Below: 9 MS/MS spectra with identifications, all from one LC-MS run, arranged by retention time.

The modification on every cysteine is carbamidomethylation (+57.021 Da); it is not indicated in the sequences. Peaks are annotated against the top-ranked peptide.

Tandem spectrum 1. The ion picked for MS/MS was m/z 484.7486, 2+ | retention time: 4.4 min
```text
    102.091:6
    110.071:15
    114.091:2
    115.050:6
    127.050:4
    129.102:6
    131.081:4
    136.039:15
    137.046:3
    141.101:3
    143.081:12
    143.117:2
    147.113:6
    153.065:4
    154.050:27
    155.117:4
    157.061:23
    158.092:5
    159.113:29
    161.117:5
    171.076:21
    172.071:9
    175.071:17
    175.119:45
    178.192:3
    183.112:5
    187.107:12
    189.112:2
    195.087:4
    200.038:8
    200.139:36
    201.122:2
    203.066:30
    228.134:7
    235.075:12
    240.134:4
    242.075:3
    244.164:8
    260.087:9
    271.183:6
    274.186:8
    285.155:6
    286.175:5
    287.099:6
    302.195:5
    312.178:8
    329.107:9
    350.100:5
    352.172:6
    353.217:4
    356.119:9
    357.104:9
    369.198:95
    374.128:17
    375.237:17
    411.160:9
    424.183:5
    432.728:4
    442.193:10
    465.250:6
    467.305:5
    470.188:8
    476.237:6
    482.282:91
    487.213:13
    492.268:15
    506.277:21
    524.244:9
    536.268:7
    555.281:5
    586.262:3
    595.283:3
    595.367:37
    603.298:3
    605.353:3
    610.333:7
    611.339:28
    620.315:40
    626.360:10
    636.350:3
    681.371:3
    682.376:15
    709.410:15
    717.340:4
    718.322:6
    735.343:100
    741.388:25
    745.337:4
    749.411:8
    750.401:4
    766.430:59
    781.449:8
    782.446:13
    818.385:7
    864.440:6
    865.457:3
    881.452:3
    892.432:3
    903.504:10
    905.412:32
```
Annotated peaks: 110.071 = immonium H, 158.092 = y(1)-NH3, 175.071 = a(2), 175.119 = y(1), 203.066 = b(2), 242.075 = b(3)-H2O, 260.087 = b(3), 285.155 = int GNL, 287.099 = int DGN, 312.178 = y(2), 352.172 = y(3)-NH3, 356.119 = b(4)-H2O, 357.104 = b(4)-NH3, 369.198 = y(3), 374.128 = b(4), 470.188 = b(5)-NH3, 476.237 = p-NH3²⁺, 482.282 = y(4), 487.213 = b(5), 595.367 = y(5), 709.410 = y(6), 749.411 = y(7)-NH3, 766.430 = y(7), 881.452 = y(8)
Proposed peptide: SDGNLIGHR - 0.99
Intensity explained: 40%

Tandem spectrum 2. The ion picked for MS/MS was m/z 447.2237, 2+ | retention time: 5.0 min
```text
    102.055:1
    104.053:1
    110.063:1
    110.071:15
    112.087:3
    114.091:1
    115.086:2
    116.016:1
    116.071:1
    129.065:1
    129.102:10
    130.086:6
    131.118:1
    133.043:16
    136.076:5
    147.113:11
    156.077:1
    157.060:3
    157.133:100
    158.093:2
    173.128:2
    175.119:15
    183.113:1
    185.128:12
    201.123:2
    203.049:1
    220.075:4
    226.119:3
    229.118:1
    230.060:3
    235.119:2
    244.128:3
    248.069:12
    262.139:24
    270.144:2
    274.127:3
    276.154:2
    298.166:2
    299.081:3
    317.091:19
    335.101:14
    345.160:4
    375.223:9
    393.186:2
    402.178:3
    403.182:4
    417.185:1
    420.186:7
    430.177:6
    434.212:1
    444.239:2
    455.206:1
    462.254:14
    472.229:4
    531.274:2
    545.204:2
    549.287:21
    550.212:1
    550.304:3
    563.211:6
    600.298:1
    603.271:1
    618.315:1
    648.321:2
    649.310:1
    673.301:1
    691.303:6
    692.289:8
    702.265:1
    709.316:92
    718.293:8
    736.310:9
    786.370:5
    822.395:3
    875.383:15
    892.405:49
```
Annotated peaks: 129.102 = y(1)-H2O, 130.086 = y(1)-NH3, 133.043 = immonium C(cam), 147.113 = y(1), 157.133 = a(2), 173.128 = int SI-CO, 183.113 = int SI-H2O, 185.128 = b(2), 201.123 = int SI, 220.075 = int CS-CO, 229.118 = int ID, 230.060 = int CS-H2O, 244.128 = y(2)-H2O, 248.069 = int CS, 262.139 = y(2), 317.091 = int CSS-H2O, 335.101 = int CSS, 345.160 = b(3), 375.223 = y(3), 403.182 = int SSID, 462.254 = y(4), 531.274 = y(5)-H2O, 549.287 = y(5), 691.303 = y(6)-H2O, 692.289 = y(6)-NH3, 709.316 = y(6), 822.395 = y(7)
Proposed peptide: AICSSIDK - 0.99
Intensity explained: 66%

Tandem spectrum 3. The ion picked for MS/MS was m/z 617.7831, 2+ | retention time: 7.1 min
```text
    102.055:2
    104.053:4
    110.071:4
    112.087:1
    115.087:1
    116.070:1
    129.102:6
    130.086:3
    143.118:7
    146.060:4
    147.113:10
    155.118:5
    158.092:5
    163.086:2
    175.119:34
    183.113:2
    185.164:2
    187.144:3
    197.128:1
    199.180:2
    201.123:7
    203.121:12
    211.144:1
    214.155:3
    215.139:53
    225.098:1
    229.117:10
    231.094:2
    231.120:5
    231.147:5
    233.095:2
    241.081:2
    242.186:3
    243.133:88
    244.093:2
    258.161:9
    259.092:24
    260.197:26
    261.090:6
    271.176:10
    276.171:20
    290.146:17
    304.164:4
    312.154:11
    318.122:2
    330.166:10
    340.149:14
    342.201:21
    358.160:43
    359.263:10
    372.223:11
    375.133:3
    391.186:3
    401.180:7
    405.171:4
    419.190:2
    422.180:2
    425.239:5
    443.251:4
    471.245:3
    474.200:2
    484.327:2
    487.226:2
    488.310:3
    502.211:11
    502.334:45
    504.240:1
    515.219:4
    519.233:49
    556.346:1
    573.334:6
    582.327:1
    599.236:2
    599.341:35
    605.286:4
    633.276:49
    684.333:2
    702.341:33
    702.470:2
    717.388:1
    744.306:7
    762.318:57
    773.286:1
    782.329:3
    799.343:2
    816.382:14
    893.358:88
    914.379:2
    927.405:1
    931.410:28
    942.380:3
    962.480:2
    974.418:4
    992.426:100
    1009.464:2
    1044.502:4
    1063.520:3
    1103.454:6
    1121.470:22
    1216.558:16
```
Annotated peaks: 102.055 = immonium E, 104.053 = immonium M, 112.087 = immonium R-NH3, 158.092 = y(1)-NH3, 175.119 = y(1), 201.123 = int EV-CO, 215.139 = a(2), 229.117 = int EV, 233.095 = int ME-CO, 243.133 = b(2), 244.093 = int EN, 261.090 = int ME, 318.122 = y(2)-NH3, 342.201 = b(3), 375.133 = int MEN, 422.180 = y(3), 474.200 = int VMEN, 502.211 = y(4)-NH3, 519.233 = y(4), 633.276 = y(5), 744.306 = y(6)-H2O, 762.318 = y(6), 893.358 = y(7), 974.418 = y(8)-H2O, 992.426 = y(8), 1103.454 = y(9)-H2O, 1121.470 = y(9)
Proposed peptide: IEVMENPSCR - 0.99
Intensity explained: 54%

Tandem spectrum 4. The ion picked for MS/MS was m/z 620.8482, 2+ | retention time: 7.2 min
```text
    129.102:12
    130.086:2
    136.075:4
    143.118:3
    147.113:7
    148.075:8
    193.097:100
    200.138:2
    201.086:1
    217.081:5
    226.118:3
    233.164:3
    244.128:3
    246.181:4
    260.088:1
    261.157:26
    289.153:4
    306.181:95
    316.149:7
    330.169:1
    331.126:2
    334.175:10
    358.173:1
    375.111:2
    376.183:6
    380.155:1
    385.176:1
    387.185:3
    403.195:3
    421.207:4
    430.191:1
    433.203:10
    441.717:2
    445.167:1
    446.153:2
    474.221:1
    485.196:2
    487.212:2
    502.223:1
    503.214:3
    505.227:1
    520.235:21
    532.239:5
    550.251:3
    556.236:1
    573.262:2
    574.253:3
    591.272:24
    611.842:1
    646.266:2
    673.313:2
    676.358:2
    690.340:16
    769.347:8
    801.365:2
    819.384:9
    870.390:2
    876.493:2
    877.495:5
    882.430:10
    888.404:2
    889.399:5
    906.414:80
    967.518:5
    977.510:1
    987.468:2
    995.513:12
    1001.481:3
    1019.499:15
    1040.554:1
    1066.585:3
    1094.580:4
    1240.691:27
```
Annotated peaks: 129.102 = y(1)-H2O, 130.086 = y(1)-NH3, 147.113 = y(1), 246.181 = y(2), 385.176 = b(7)²⁺, 433.203 = b(8)-NH3²⁺, 441.717 = b(8)²⁺, 611.842 = p-H2O²⁺, 769.347 = b(7), 882.430 = b(8), 967.518 = a(9), 977.510 = b(9)-H2O, 995.513 = b(9), 1066.585 = y(10)-H2O, 1094.580 = b(10), 1240.691 = p
Proposed peptide: RPGEEAELLVK - 0.90
Intensity explained: 17%

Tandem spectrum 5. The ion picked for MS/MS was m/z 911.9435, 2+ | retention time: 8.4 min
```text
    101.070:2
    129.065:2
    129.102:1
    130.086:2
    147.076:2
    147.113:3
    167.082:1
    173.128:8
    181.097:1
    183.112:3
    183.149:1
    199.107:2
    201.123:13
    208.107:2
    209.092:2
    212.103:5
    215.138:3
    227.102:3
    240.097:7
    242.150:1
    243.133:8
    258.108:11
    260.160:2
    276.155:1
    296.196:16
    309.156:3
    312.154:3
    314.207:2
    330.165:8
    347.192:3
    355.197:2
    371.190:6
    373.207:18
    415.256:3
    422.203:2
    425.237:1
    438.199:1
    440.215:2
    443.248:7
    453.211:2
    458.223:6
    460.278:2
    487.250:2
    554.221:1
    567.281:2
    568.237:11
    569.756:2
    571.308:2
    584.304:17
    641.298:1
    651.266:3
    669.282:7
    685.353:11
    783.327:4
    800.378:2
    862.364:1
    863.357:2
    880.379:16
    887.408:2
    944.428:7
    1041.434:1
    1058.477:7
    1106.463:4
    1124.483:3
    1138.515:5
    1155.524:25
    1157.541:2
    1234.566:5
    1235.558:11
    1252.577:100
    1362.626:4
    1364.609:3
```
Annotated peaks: 101.070 = immonium Q, 129.102 = y(1)-H2O, 130.086 = y(1)-NH3, 147.113 = y(1), 173.128 = a(2), 181.097 = int TP-H2O, 183.112 = b(2)-H2O, 199.107 = int TP, 201.123 = b(2), 209.092 = int PE-H2O, 212.103 = int PN, 215.138 = int LE-CO, 227.102 = int PE, 240.097 = int EQ-H2O, 243.133 = int LE, 258.108 = int EQ, 276.155 = y(2), 296.196 = b(3)-H2O, 309.156 = int PPN, 312.154 = int SLE-H2O, 314.207 = b(3), 330.165 = int SLE, 355.197 = y(3)-H2O, 371.190 = int LEQ, 373.207 = y(3), 415.256 = a(4), 425.237 = b(4)-H2O, 438.199 = int PNPE, 443.248 = b(4), 453.211 = int PPNGS, 458.223 = int SLEQ, 487.250 = y(4), 567.281 = y(5)-NH3, 568.237 = int PPNGSD, 569.756 = y(11)-NH3²⁺, 571.308 = b(5), 584.304 = y(5), 685.353 = y(6), 800.378 = y(7), 887.408 = y(8), 944.428 = y(9), 1058.477 = y(10), 1155.524 = y(11), 1234.566 = y(12)-H2O, 1235.558 = y(12)-NH3, 1252.577 = y(12), 1362.626 = y(13)-H2O
Proposed peptide: ISLEQPPNGSDTPNPEK - 0.99
Intensity explained: 84%

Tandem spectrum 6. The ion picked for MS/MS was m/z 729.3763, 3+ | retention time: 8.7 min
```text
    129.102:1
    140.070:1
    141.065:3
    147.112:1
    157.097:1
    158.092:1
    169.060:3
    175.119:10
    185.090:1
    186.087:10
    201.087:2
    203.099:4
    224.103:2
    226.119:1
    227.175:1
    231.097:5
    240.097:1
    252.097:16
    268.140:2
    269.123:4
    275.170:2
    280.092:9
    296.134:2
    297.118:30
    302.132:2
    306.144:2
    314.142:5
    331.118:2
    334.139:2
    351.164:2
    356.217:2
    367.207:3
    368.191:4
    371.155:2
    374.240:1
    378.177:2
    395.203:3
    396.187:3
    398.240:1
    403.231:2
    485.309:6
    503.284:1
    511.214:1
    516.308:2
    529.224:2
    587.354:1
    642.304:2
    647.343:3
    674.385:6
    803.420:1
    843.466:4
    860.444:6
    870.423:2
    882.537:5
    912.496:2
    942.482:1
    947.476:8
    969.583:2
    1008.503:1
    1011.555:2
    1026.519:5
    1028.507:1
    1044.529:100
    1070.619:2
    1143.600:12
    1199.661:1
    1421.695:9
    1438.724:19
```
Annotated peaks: 129.102 = y(1)-H2O, 147.112 = y(1), 203.099 = a(2), 231.097 = b(2), 302.132 = b(3), 485.309 = y(4), 882.537 = y(8), 1070.619 = y(10), 1199.661 = y(11)
Proposed peptide: TEAELSQDLETSPTAKPQIK - 0.90
Intensity explained: 8%

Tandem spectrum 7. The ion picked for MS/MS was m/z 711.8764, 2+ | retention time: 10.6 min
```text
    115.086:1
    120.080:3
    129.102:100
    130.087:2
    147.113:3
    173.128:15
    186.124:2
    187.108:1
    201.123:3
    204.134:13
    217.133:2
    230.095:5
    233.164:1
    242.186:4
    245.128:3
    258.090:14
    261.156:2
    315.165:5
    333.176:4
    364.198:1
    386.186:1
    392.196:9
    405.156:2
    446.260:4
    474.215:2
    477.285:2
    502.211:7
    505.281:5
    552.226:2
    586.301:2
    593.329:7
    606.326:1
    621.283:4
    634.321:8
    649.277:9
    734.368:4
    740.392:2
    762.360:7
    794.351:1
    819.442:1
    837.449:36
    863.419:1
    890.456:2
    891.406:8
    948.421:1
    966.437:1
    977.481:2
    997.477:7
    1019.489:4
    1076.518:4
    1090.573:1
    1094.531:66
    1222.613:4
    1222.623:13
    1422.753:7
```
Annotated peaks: 120.080 = immonium F, 129.102 = y(1)-H2O, 130.087 = y(1)-NH3, 147.113 = y(1), 173.128 = a(2), 186.124 = y(2)-H2O, 187.108 = y(2)-NH3, 201.123 = b(2), 204.134 = y(2), 217.133 = int PF-CO, 230.095 = int PC-CO, 242.186 = int LK, 245.128 = int PF, 258.090 = int PC, 315.165 = y(3)-H2O, 333.176 = y(3), 386.186 = int KPC, 392.196 = int PFF, 405.156 = int CPF, 446.260 = y(4), 502.211 = int PCPF, 505.281 = int PFFL, 552.226 = int CPFF, 586.301 = b(5), 593.329 = y(5), 634.321 = int PFFLE, 649.277 = int PCPFF, 740.392 = y(6), 762.360 = int PCPFFL, 819.442 = y(7)-H2O, 837.449 = y(7), 977.481 = b(8), 997.477 = y(8), 1076.518 = y(9)-H2O, 1090.573 = b(9), 1094.531 = y(9), 1222.623 = y(10)
Proposed peptide: SLKPCPFFLEGK - 0.99
Intensity explained: 89%

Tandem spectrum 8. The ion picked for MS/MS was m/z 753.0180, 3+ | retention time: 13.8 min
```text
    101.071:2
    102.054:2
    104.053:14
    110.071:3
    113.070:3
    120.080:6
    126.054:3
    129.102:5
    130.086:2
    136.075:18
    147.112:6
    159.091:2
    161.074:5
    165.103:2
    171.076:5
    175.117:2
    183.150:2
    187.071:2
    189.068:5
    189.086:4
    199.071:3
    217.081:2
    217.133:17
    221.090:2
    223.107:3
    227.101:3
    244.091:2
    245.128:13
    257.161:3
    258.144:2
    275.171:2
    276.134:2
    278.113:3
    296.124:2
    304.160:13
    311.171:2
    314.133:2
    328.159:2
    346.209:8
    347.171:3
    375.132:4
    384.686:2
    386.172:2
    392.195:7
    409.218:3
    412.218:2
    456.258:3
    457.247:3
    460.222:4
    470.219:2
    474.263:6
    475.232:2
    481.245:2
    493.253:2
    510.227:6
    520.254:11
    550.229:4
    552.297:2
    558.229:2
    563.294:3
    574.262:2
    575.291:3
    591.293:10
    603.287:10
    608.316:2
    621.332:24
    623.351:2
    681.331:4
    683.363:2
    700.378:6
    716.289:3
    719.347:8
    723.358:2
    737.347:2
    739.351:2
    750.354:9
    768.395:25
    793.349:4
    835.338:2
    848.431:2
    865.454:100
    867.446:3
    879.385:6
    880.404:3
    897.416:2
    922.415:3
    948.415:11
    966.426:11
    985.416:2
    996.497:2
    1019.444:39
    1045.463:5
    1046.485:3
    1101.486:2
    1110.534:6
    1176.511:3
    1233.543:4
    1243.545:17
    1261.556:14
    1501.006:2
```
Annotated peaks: 101.071 = immonium Q, 102.054 = a(1), 104.053 = immonium M, 110.071 = immonium H, 120.080 = immonium F, 129.102 = y(1)-H2O, 130.086 = y(1)-NH3, 136.075 = immonium Y, 147.112 = y(1), 161.074 = int GM-CO, 189.068 = int GM, 189.086 = a(2), 199.071 = b(2)-H2O, 217.081 = b(2), 217.133 = int PF-CO, 221.090 = int YG, 245.128 = int PF, 257.161 = y(2)-H2O, 258.144 = y(2)-NH3, 275.171 = y(2), 276.134 = int FQ, 278.113 = int YGG, 296.124 = b(3)-H2O, 311.171 = y(5)²⁺, 314.133 = b(3), 328.159 = int QAQ, 346.209 = y(3), 347.171 = int FQA, 384.686 = b(7)²⁺, 392.195 = int PFF, 456.258 = y(4)-H2O, 457.247 = y(4)-NH3, 474.263 = y(4), 475.232 = int FQAQ, 520.254 = int PFFQ, 574.262 = b(10)²⁺, 591.293 = int PFFQA, 603.287 = b(6)-H2O, 621.332 = y(5), 681.331 = int PLGHFE, 719.347 = int PFFQAQ, 750.354 = b(7)-H2O, 768.395 = y(6), 848.431 = y(7)-NH3, 865.454 = y(7), 879.385 = b(8)-H2O, 897.416 = b(8), 966.426 = b(9)-H2O, 996.497 = y(8), 1110.534 = y(10), 1233.543 = a(12), 1243.545 = b(12)-H2O, 1261.556 = b(12)
Proposed peptide: ESPLGHFESYGGMPFFQAQK - 0.99
Intensity explained: 71%

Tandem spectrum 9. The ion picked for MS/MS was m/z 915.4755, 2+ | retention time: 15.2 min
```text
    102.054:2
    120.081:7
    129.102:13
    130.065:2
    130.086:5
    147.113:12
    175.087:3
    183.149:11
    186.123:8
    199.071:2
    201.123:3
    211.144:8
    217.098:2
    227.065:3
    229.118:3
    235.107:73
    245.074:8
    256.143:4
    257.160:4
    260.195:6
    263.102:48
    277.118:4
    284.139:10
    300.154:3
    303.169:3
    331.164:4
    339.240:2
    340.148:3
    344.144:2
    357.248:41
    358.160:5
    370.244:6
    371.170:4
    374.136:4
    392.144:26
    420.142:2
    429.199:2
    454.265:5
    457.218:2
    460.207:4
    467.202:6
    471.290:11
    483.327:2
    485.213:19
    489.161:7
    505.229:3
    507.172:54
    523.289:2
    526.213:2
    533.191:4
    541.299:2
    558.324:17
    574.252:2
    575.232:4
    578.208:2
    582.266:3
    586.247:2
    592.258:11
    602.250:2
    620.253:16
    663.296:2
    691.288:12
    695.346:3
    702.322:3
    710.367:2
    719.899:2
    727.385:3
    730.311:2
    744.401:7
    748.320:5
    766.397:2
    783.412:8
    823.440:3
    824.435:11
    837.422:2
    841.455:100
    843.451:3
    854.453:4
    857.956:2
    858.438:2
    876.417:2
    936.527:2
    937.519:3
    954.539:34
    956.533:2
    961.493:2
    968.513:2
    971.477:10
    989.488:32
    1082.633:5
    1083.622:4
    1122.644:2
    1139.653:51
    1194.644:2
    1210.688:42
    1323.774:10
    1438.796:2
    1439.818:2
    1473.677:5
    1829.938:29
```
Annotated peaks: 102.054 = immonium E, 120.081 = immonium F, 129.102 = y(1)-H2O, 130.086 = y(1)-NH3, 147.113 = y(1), 183.149 = int LP-CO, 186.123 = int GK, 201.123 = int DL-CO, 211.144 = int LP, 227.065 = int ED-H2O, 229.118 = int DL, 235.107 = a(2), 245.074 = int ED, 256.143 = int PW-CO, 257.160 = int AGK, 260.195 = y(2), 263.102 = b(2), 277.118 = int FE, 284.139 = int PW, 300.154 = int DLA, 339.240 = y(3)-H2O, 340.148 = int EDL-H2O, 357.248 = y(3), 358.160 = int EDL, 370.244 = int LAGK, 371.170 = int PWS, 374.136 = b(3)-H2O, 392.144 = b(3), 429.199 = int EDLA, 454.265 = y(4)-NH3, 471.290 = y(4), 485.213 = int PWSN, 489.161 = b(4)-H2O, 505.229 = int FEDL, 507.172 = b(4), 541.299 = y(5)-NH3, 558.324 = y(5), 582.266 = int PWSNP, 592.258 = a(5), 602.250 = b(5)-H2O, 620.253 = b(5), 663.296 = a(6), 691.288 = b(6), 695.346 = int PWSNPL, 719.899 = y(13)²⁺, 730.311 = b(7)-H2O, 744.401 = y(6), 748.320 = b(7), 823.440 = y(7)-H2O, 824.435 = y(7)-NH3, 841.455 = y(7), 857.956 = y(15)²⁺, 876.417 = b(8), 936.527 = y(8)-H2O, 937.519 = y(8)-NH3, 954.539 = y(8), 961.493 = a(9), 971.477 = b(9)-H2O, 989.488 = b(9), 1082.633 = y(9), 1139.653 = y(10), 1210.688 = y(11), 1323.774 = y(12), 1438.796 = y(13), 1829.938 = p
Proposed peptide: DFEDLAGKLPWSNPLK - 0.99
Intensity explained: 89%

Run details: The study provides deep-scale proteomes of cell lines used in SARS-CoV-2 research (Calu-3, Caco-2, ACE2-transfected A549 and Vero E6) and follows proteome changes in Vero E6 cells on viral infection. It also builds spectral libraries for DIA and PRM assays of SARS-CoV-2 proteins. Protein cleavage by trypsin. The data come from Orbitrap Fusion Lumos.